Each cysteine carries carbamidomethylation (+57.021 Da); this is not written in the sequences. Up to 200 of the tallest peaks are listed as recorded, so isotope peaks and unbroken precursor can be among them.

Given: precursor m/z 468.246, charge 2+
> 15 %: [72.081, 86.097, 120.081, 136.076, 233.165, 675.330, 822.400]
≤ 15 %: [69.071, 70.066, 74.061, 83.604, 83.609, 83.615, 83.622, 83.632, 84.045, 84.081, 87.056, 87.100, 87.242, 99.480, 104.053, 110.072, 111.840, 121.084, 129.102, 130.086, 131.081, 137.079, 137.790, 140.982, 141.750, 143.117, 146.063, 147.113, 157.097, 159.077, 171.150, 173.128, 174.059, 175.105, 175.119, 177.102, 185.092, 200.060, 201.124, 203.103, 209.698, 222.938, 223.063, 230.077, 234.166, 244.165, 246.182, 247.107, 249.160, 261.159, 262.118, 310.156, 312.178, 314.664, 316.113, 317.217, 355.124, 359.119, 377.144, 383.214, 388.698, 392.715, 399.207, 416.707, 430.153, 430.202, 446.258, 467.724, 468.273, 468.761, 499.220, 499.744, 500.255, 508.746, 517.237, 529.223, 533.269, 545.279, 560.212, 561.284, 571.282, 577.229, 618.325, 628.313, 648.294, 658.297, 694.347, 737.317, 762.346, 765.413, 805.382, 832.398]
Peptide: IFNDEAVK
Probability: 0.99
PTMs: none
Elemental formula: C42H66N10O14
Matched intensity: 73%
Bonds covered: 7 of 7
From protein: Probable disease resistance protein At5g45490 (At5g45490, Q9FHI7)
Protein's organism: Arabidopsis thaliana
Stretches of unproven order: none
Fragment assignments: 72.081 -> imm. V; 84.045 -> imm. E-H2O; 84.081 -> imm. K-NH3; 86.097 -> imm. L/I; 87.056 -> imm. N; 87.100 -> imm. L/I isotope; 120.081 -> imm. F; 121.084 -> imm. F isotope; 129.102 -> y1-H2O; 130.086 -> y1-NH3; 147.113 -> y1; 230.077 -> int. ND; 233.165 -> a2; 234.166 -> a2 isotope; 246.182 -> y2; 261.159 -> b2; 262.118 -> int. FN; 316.113 -> int. DEA; 317.217 -> y3; 359.119 -> int. NDE; 377.144 -> int. FND; 430.153 -> int. NDEA; 446.258 -> y4; 561.284 -> y5; 658.297 -> y6-NH3; 675.330 -> y6; 805.382 -> y7-NH3; 822.400 -> y7

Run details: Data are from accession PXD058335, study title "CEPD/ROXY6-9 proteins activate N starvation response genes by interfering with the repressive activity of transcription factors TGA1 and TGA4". The sample was taken from Arabidopsis thaliana. The sample: strain: Col-0; material: root; treatment: biotin 150 µM, 1 h; extract: streptavidin pull-down of biotinylated proteins. The digest was prepared with trypsin. Measurements were performed with Q Exactive HF as the instrument. Multiply charged fragments may be listed at their singly charged m/z, since the data were charge-deconvoluted.